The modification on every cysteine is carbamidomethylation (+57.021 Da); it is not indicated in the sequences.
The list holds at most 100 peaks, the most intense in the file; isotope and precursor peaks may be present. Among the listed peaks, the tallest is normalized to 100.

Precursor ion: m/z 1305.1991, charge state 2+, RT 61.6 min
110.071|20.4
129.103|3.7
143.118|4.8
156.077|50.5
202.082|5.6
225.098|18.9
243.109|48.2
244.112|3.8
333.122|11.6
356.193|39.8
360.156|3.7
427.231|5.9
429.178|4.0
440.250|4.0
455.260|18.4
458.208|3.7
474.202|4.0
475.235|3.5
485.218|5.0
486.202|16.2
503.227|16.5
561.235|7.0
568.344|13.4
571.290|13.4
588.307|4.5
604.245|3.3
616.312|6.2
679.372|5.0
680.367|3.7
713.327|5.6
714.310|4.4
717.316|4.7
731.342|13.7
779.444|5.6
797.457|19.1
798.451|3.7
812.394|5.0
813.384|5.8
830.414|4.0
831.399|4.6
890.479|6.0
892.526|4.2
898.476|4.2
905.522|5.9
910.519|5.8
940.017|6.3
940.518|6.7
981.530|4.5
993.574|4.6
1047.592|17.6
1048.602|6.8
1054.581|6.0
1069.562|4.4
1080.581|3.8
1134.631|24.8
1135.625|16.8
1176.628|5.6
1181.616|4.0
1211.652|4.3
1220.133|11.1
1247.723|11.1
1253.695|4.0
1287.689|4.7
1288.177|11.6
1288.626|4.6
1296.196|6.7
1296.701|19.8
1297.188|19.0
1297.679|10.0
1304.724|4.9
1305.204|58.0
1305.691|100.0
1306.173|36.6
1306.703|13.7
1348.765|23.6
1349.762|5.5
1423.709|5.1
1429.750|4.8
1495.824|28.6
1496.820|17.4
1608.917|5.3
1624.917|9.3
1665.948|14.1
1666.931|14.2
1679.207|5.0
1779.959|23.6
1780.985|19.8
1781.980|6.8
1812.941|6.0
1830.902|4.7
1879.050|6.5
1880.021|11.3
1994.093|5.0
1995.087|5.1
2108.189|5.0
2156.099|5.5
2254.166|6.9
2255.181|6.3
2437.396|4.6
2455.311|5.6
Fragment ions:
mz,ion
156.077,y1 +H
243.109,y2 +S
356.193,y3 +L
455.260,y4 +V
568.344,y5 +L
797.457,y7 +TQ
910.519,y8 +I
1047.592,y9 +H
1134.631,y10 +S
1247.723,y11 +L
1348.765,y12 +T
1495.824,y13 +F
1608.917,y14 +L
1665.948,y15 +G
1779.959,y16 +N
890.479,y16^2
1879.050,y17 +V
940.017,y17^2
1994.093,y18 +D
1176.628,y21^2 +NML
1220.133,y22^2 +S
503.227,b5
616.312,b6 +L
731.342,b7 +D
830.414,b8 +V
1812.941,b17
2254.166,b21
225.098,y2-18
679.372,y6-17
779.444,y7-18
892.526,y8-18
485.218,b5-18
486.202,b5-17
713.327,b7-18
714.310,b7-17
812.394,b8-18
813.384,b8-17
1069.562,b20-17^2
143.118,a2
475.235,a5
1296.196,prec-18^2
1296.701,prec-17^2
202.082,internal SN
333.122,internal SNM
360.156,internal MLD
474.202,internal NMLD
110.071,H immonium
244.112,y2 13C
940.518,y17^2 13C
1048.602,y9 13C
1135.625,y10 13C
1349.762,y12 13C
1496.820,y13 13C
1995.087,y18 13C
2255.181,b21 13C
Proposed sequence: GISNMLDVNGLFTLSHITQLVLSH (confidence 0.90)
Mods: none
Calculated monoisotopic mass: 2608.3683 Da
Precursor mass error: +5.9 ppm
Bond coverage: 20 of 23
From protein: Ras suppressor protein 1 (RSU1, Q15404)
Residues the ladder does not order: G1-I2, N4-M5, T18-Q19

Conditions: Sample species: Homo sapiens. Fragment ions were generated by HCD.